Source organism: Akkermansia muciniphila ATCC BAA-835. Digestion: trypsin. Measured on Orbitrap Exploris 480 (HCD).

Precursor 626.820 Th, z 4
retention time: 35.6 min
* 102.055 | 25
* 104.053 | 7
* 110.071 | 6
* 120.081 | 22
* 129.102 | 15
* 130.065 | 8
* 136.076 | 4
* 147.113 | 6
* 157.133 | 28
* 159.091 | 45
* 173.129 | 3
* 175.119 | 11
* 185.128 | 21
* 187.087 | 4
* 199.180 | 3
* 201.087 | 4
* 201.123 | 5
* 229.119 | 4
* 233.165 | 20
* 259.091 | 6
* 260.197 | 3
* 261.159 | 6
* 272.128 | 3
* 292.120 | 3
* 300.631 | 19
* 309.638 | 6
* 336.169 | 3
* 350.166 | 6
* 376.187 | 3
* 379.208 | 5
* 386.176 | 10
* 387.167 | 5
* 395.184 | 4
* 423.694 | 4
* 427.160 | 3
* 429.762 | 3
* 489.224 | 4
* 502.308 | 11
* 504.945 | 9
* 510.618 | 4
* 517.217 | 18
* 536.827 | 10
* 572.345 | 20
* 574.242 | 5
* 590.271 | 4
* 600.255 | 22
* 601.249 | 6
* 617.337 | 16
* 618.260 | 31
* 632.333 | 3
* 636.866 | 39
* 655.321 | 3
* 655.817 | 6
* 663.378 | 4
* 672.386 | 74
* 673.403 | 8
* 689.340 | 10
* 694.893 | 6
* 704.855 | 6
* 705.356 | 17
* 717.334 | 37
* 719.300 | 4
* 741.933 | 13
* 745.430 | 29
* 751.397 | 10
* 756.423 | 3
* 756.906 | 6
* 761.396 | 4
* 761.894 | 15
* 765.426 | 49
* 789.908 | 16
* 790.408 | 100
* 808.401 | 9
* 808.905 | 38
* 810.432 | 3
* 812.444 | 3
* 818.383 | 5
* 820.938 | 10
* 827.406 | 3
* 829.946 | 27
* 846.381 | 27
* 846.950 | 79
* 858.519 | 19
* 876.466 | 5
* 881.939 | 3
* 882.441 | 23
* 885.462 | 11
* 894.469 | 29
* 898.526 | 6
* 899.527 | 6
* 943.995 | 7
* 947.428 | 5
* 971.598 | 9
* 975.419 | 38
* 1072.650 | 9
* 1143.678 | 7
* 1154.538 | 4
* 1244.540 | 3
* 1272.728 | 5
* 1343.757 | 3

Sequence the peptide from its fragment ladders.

In neutral form, the 4+ precursor at m/z 626.820 has a mass of 2503.251 Da.

The y ladder begins at 19.018 (water plus a proton) and is read from the C-terminus:
y1 175.119: +156.101 = R
y(n) 502.308: +327.189 = a gap (residues unknown)
y(n) 617.337: +115.029 = D
y(n) 745.430: +128.093 = K
y(n) 858.519: +113.089 = L/I
y(n) 971.598: +113.079 = L/I
y(n) 1072.650: +101.052 = T
y(n) 1143.678: +71.028 = A
y(n) 1272.728: +129.050 = E
y(n) 1343.757: +71.029 = A
Step from the final y ion to the whole peptide (MH+): 1160.50 = a gap (residues unknown)

Series: b; read from: N-terminus; start: a proton (1.007):
b(n) 386.176: +385.169 = a gap (residues unknown)
b(n) 517.217: +131.041 = M
b(n) 618.260: +101.043 = T
b(n) 717.334: +99.074 = V
b(n) 846.381: +129.047 = E
b(n) 975.419: +129.038 = E

b 975.419 plus y 1343.757 differs from the neutral mass plus two protons by 186.09 = W

Partial sequence: {385.169}MTVEEWAEATLLKD{327.189}R. L is written for L/I.

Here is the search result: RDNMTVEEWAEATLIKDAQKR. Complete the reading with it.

Gap 385.169 -> RDN (385.171)
Gap 327.189 -> AQK (327.191)
Peptide mass: 2503.249 Da (calculated).

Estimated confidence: confident, 99%
Peak annotations: 672.39 is y12++ | 765.43 is y13++ | 159.09 is imm W | 636.87 is y11++ | 975.42 is b8+ | 717.33 is b6+ | 618.26 is b5+ | 894.47 is y15++ | 745.43 is y6+ | 829.95 is y14++ | 846.38 is b7+ | 102.06 is imm E | 600.26 is b5-H2O+ | 572.35 is y10++ | 300.63 is b5-H2O++ | 858.52 is y7+ | 517.22 is b4+ | 617.34 is y5+ | 175.12 is y1+ | 502.31 is y4+ | 885.46 is y15-H2O++ | 536.83 is y9++ | 820.94 is y14-H2O++ | 386.18 is b3+ | 689.34 is a6+ | 971.60 is y8+ | 1072.65 is y9+ | 104.05 is imm M | 944.00 is y16++ | 1143.68 is y10+ | 309.64 is b5++ | 350.17 is b6-H2O++ | 259.09 is int(EE) | 756.91 is y13-NH3++ | 947.43 is a8+ | 387.17 is int(EWA) | 201.12 is int(TV) | 1272.73 is y11+ | 818.38 is a7+ | 489.22 is a4+ | 201.09 is int(AE) | 590.27 is a5+ | 510.62 is y13+++ | 229.12 is int(VE) | 663.38 is y12-H2O++ | 423.69 is b7++ | 1343.76 is y12+ | 173.13 is int(TV-CO) | 429.76 is y7++ | 756.42 is y13-H2O++